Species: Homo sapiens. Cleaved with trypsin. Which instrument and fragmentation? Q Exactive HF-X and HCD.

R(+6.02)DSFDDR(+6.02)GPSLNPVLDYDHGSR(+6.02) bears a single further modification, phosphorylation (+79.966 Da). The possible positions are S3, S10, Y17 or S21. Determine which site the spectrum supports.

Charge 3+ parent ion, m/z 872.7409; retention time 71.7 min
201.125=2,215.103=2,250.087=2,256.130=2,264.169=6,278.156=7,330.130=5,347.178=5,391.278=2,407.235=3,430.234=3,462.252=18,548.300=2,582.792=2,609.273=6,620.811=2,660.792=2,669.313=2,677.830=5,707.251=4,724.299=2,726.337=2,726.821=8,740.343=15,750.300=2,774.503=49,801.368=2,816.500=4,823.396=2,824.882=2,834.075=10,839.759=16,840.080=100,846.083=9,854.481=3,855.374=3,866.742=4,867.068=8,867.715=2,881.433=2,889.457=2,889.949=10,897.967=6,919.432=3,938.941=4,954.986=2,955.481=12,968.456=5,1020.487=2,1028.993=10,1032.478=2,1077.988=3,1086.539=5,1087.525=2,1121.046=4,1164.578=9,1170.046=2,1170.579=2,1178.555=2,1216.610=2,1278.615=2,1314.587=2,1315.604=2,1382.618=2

S3 is the modified position, so the peptide reads R(+6.02)DS(+79.97)FDDR(+6.02)GPSLNPVLDYDHGSR(+6.02). Agreement with y16++ at 897.967, y17++ at 955.481 and y19++ at 1086.539 is found for S3 but not for S10. The evidence from y6 at 740.343, y17++ at 955.481 and y10 at 1164.578 fits S3 and not Y17. The evidence from y4 at 462.252, y6 at 740.343 and y17++ at 955.481 fits S3 and not S21.

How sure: confident, 99%
Ions assigned:
* 201.125 = internal SL
* 278.156 = b2
* 347.178 = b3-H3PO4
* 462.252 = y4
* 582.792 = y10++
* 609.273 = b5-H3PO4
* 620.811 = b11-H3PO4++
* 660.792 = b11-H2O++
* 677.830 = b12-H3PO4++
* 707.251 = b5
* 724.299 = b6-H3PO4
* 726.821 = b12++
* 740.343 = y6
* 824.882 = b14++
* 840.080 = parent-H3PO4+++
* 855.374 = y7
* 866.742 = parent-H2O+++
* 867.068 = parent-NH3+++
* 881.433 = b15++
* 889.457 = y16-NH3++
* 889.949 = b16-H3PO4++
* 897.967 = y16++
* 938.941 = b16++
* 955.481 = y17++
* 968.456 = y8
* 1020.487 = b17++
* 1028.993 = b18-H3PO4++
* 1077.988 = b18++
* 1086.539 = y19++
* 1121.046 = y20-H3PO4++
* 1164.578 = y10
* 1170.046 = y20++
* 1178.555 = y21-H3PO4++
* 1278.615 = y11